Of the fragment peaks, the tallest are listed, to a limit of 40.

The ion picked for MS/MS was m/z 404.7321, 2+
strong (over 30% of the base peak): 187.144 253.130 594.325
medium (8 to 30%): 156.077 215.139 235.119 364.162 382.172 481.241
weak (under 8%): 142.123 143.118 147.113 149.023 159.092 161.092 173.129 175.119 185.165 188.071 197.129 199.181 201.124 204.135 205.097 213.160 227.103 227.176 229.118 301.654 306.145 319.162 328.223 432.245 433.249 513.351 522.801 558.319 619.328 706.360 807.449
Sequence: TLIVEPH
Confidence: very high
Modifications: none; Formula: C37H61N9O11; Theoretical neutral mass: 807.4491 Da; Error: +0.7 ppm; Species: Mus musculus; Observed mass: 807.450 Da
Marked peaks: {"y1": 156.08, "y2": 253.13, "y3": 382.17, "y4": 481.24, "y5": 594.33, "b2": 215.14, "b3": 328.22, "y2-H2O": 235.12, "y3-H2O": 364.16, "b2-H2O": 197.13, "a2": 187.14, "internal IV-CO": 185.17, "internal LI-CO": 199.18, "internal VE-CO": 201.12, "internal IV": 213.16, "internal EP": 227.10, "internal LI": 227.18, "internal VE": 229.12}

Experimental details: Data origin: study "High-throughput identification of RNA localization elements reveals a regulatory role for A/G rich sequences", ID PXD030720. The sample derives from Mus musculus. Sample conditions: material: RNA pull-down eluate from differentiated neuronal cell lysate; extract: desthiobiotinylated RNA affinity purification. enzyme=trypsin. These spectra were measured on Q Exactive HF. Note that fragments of known charge are reported as if singly charged.